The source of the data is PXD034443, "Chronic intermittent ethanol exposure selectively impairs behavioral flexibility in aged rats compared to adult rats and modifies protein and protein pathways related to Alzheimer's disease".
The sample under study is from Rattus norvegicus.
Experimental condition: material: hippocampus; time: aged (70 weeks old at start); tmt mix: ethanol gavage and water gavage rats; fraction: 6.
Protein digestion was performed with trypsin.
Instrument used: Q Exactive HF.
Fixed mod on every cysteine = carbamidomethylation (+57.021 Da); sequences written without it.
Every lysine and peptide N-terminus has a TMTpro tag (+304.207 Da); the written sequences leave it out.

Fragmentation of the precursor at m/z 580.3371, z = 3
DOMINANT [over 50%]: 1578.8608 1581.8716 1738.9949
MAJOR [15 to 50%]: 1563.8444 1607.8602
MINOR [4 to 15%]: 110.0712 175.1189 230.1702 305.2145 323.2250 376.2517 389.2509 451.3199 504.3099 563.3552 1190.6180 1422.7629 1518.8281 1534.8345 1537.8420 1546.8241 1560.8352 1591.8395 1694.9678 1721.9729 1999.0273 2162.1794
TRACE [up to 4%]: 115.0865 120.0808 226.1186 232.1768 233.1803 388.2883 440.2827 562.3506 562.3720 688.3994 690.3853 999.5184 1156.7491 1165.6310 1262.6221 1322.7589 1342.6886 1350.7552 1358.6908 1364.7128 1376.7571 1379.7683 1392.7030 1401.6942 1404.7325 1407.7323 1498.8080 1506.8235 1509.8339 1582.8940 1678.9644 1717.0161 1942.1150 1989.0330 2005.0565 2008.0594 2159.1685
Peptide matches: not identified